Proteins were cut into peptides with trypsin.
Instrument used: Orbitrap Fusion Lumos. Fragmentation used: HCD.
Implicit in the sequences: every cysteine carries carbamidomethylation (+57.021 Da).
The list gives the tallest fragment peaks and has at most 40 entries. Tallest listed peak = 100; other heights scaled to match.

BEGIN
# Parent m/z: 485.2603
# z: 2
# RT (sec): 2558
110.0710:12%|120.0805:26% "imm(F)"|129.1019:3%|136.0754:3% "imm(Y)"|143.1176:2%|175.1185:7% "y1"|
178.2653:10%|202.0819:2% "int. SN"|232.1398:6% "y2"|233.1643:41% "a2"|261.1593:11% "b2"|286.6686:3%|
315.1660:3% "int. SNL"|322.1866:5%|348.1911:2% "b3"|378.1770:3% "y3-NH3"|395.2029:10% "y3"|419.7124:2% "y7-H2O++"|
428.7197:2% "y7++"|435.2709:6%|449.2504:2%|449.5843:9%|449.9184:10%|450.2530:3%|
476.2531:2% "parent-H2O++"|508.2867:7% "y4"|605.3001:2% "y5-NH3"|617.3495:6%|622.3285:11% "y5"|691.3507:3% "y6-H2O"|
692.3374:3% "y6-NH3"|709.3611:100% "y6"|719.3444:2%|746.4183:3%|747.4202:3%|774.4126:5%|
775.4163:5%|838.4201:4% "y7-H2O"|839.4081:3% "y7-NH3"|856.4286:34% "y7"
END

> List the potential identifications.
- IFSNLYGR | very high, 99%

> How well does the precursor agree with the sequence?
Using the theoretical m/z of 485.2613, one obtains an error of -2.0 ppm.

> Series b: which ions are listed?
b2 and b3.

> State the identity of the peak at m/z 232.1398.
The peak at m/z 232.1398 is y2: the last 2 residues (GR), charge 1+.